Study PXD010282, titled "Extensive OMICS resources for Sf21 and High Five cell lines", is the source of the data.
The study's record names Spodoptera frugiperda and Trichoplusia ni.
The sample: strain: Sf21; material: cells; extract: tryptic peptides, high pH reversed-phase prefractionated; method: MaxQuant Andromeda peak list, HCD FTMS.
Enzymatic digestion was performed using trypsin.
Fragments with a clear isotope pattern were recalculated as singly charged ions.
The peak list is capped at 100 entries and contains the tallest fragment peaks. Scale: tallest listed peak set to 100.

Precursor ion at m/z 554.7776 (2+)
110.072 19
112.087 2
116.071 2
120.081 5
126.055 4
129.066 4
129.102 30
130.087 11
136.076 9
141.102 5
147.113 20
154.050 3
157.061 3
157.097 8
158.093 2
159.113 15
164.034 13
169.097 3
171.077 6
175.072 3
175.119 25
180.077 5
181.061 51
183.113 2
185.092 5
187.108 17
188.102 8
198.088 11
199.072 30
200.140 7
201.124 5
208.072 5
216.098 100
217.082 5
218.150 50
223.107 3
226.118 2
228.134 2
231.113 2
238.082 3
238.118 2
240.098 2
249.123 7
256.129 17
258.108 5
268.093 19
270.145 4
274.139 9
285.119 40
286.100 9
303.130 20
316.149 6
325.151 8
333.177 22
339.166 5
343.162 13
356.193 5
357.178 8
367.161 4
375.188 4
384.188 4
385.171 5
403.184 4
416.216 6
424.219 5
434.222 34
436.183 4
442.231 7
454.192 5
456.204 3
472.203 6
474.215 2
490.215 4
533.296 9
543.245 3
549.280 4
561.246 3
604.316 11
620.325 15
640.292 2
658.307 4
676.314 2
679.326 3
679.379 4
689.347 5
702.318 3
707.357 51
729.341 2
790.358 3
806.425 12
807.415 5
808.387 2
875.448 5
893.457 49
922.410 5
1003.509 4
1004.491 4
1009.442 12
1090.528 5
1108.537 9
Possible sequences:
1. SQSVSSVTDAK | 0.99
Molecular formula: C44H77N13O20
Monoisotopic mass: 1107.5408 Da
Error: -0.1 ppm
Share of listed intensity explained: 64%
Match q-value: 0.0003
Taxon: Spodoptera frugiperda
Measured neutral mass: 1107.541 Da
Residues the ladder does not order: S1-Q2
Peak identities:
y1-H2O+ 129.102
y1-NH3+ 130.087
y1+ 147.113
SS-H2O internal 157.061
SV-CO internal 159.113
SV-H2O internal 169.097
SS internal 175.072
SV internal 187.108
a2+ 188.102
b2-H2O+ 198.088
b2-NH3+ 199.072
y2-H2O+ 200.140
y2-NH3+ 201.124
b2+ 216.098
TD internal 217.082
y2+ 218.150
SVS-H2O internal 256.129
SVS internal 274.139
b3-H2O+ 285.119
b3-NH3+ 286.100
b3+ 303.130
y3-NH3+ 316.149
y3+ 333.177
SSVT internal 375.188
b4-H2O+ 384.188
b4-NH3+ 385.171
SVTD internal 403.184
y4-H2O+ 416.216
y4+ 434.222
b5-NH3+ 472.203
y5+ 533.296
y6+ 620.325
b7-NH3+ 658.307
y7-H2O+ 689.347
y7+ 707.357
y8+ 806.425
y9-H2O+ 875.448
y9+ 893.457
y10-H2O+ 1003.509
y10-NH3+ 1004.491